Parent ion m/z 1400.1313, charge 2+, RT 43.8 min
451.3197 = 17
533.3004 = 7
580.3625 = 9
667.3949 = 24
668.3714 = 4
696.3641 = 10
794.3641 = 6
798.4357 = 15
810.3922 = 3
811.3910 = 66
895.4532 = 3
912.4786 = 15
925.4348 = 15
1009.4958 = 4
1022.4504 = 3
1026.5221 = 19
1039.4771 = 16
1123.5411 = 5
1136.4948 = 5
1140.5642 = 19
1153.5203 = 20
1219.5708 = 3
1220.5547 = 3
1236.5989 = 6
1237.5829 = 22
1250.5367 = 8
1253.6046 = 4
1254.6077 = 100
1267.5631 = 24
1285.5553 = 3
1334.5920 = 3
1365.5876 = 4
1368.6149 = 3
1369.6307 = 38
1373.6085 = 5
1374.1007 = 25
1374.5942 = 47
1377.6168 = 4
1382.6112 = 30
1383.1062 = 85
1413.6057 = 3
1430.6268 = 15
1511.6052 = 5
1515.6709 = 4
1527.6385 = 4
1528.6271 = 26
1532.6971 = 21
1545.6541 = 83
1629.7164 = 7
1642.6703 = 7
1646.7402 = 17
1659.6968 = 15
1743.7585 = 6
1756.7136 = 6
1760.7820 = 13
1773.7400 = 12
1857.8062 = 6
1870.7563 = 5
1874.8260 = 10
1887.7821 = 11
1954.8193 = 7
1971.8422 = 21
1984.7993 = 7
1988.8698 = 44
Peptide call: (tmtpro)-NNYDNNNNYDNNNNMSEK(tmtpro) (prob. 99%)
Modifications: a TMTpro tag on the N-terminus and a TMTpro tag on K18
Molecular formula: C101[13C]14H173N31[15N]4O44S
Monoisotopic mass: 2798.2447 Da
Matched intensity: 78%
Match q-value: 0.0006
From protein: Oxidation resistance protein 1 (PF3D7_0919800, Q8I2V5)
Species: Plasmodium falciparum
Residues the ladder does not order: N1-N2
Fragment assignments:
- y1, 451.3197
- b2, 533.3004
- y2, 580.3625
- y3, 667.3949
- a3, 668.3714
- b3, 696.3641
- b4-NH3, 794.3641
- y4, 798.4357
- b4, 811.3910
- y5-NH3, 895.4532
- y5, 912.4786
- b5, 925.4348
- y6-NH3, 1009.4958
- b6-NH3, 1022.4504
- y6, 1026.5221
- b6, 1039.4771
- y7-NH3, 1123.5411
- b7-NH3, 1136.4948
- y7, 1140.5642
- b7, 1153.5203
- y8-H2O, 1236.5989
- y8-NH3, 1237.5829
- b8-NH3, 1250.5367
- y8, 1254.6077
- b8, 1267.5631
- y9, 1369.6307
- b9-NH3, 1413.6057
- b9, 1430.6268
- y10-NH3, 1515.6709
- b10-H2O, 1527.6385
- b10-NH3, 1528.6271
- y10, 1532.6971
- b10, 1545.6541
- y11-NH3, 1629.7164
- b11-NH3, 1642.6703
- y11, 1646.7402
- b11, 1659.6968
- y12-NH3, 1743.7585
- b12-NH3, 1756.7136
- y12, 1760.7820
- b12, 1773.7400
- y13-NH3, 1857.8062
- b13-NH3, 1870.7563
- y13, 1874.8260
- b13, 1887.7821
- y14-NH3, 1971.8422
- b14-NH3, 1984.7993
- y14, 1988.8698

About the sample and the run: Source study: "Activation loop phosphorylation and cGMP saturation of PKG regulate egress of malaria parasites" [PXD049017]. Derived from Plasmodium falciparum 3D7. Sample details: strain: 3D7; material: schizonts; treatment: compound 2 for 2 h then washout for 15 min; extract: phosphopeptides (SMOAC TiO2 and Fe-NTA), high pH reversed-phase fraction; tmt mix: PKG-GFP control, pkg T695A and pkg T695E lines (rapamycin treated), 3 biological x 2 technical replicates; fraction: 4. Digest: trypsin. Fragment spectra were generated by CID and measured on Orbitrap Eclipse.